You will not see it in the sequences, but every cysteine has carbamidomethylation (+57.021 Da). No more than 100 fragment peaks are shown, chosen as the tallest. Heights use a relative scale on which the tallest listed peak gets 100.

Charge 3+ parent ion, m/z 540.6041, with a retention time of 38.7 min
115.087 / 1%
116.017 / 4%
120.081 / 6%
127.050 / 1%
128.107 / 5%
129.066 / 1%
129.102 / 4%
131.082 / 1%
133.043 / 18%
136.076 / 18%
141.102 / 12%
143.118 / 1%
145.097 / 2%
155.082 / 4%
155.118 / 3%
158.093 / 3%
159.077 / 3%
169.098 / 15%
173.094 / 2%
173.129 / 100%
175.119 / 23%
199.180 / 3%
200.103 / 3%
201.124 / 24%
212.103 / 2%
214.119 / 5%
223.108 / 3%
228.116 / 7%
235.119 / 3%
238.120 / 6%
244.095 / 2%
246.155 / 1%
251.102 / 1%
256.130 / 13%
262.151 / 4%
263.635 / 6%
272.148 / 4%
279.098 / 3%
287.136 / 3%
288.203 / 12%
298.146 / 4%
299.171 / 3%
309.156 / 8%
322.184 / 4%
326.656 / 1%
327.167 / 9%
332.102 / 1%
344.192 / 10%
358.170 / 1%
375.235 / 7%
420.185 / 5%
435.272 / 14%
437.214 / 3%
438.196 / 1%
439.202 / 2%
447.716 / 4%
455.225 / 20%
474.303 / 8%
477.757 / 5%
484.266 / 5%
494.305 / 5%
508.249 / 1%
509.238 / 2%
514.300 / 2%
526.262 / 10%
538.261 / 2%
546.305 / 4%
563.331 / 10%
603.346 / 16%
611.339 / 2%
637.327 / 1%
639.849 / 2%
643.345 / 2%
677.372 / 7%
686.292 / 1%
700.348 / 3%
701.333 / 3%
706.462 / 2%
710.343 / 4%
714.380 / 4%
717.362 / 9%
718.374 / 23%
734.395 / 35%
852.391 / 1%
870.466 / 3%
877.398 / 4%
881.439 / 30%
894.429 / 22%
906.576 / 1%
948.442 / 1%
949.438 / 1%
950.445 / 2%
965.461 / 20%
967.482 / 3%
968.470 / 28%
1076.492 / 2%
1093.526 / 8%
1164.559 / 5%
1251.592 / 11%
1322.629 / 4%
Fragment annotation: [(120.081, "immonium F"), (131.082, "AS-CO internal"), (133.043, "immonium C(cam)"), (141.102, "PA-CO internal"), (158.093, "y1-NH3"), (159.077, "AS internal"), (169.098, "PA internal"), (173.129, "a2"), (175.119, "y1"), (200.103, "AQ internal"), (201.124, "b2"), (238.120, "PAS-H2O internal"), (256.130, "PAS internal"), (287.136, "SAQ internal"), (288.203, "y2"), (327.167, "PASA internal"), (332.102, "CGN internal"), (358.170, "ASAQ internal"), (435.272, "y3"), (439.202, "y7-NH3 2+"), (447.716, "y7 2+"), (455.225, "PASAQ internal"), (526.262, "PASAQA internal"), (546.305, "y4-NH3"), (563.331, "y4"), (637.327, "b7-H2O"), (677.372, "y5"), (701.333, "y13-H2O 2+"), (710.343, "y13 2+"), (717.362, "y6-NH3"), (734.395, "y6"), (877.398, "y7-NH3"), (894.429, "y7"), (948.442, "y8-NH3"), (949.438, "y8-NH3 isotope"), (965.461, "y8"), (1076.492, "y9-NH3"), (1093.526, "y9"), (1164.559, "y10"), (1251.592, "y11"), (1322.629, "y12")]
Possible sequences:
  SIPASAQACGNQFLR (99%)
PTMs: only the fixed ones; Elemental formula: C68H110N22O22S; Explained intensity: 61%; Bond coverage: 13 of 14; From protein: Branched-chain amino acid ABC transporter, amino acid-binding protein (FRAAL3527, Q0RJZ0); Observed mass: 1618.790 Da
Probably mixed in: LSYDEVISR [z=2] - y2 262.151, y3 375.235, y4 474.303, y5 603.346, y6 718.374, y7 881.439, y8 968.470

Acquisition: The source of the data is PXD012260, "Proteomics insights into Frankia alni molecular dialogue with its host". The sample was sourced from Frankia alni ACN14a. Enzyme used for proteolysis: trypsin. Mass spectrometer used: Q Exactive.